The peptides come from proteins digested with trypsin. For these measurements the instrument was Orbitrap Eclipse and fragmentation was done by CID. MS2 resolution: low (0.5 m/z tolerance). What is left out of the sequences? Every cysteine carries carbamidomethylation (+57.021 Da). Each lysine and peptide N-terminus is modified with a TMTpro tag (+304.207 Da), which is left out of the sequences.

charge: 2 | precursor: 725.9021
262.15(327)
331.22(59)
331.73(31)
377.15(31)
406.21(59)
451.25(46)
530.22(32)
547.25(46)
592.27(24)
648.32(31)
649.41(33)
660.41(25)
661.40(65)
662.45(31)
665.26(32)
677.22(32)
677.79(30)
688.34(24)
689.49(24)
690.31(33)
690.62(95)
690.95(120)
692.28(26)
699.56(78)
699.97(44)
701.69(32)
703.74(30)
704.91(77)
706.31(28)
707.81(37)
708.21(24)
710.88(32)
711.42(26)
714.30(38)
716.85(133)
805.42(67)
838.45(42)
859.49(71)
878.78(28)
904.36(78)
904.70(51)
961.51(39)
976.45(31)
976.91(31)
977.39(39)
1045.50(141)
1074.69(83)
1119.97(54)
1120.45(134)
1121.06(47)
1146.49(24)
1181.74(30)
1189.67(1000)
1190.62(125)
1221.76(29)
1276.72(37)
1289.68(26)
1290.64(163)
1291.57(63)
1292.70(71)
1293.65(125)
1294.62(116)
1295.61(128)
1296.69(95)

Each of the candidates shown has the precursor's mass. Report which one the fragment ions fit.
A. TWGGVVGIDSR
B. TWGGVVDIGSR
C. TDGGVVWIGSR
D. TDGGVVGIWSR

Option: A; peptide: TWGGVVGIDSR. Matched b and y ions per candidate: 15 for A, 12 for B, 5 for C and 5 for D.

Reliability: 0.99
Assigned peaks:
y2 262.15
y3 377.15
b1 406.21
y5-NH3 530.22
y5 547.25
b2 592.27
b3 649.41
b4-H2O 688.34
b4 706.31
parent-H2O++ 716.85
b5 805.42
y9 859.49
b6 904.36
b7 961.51
y10 1045.50
b8 1074.69
b9 1189.67
b9 13C 1190.62
b10 1276.72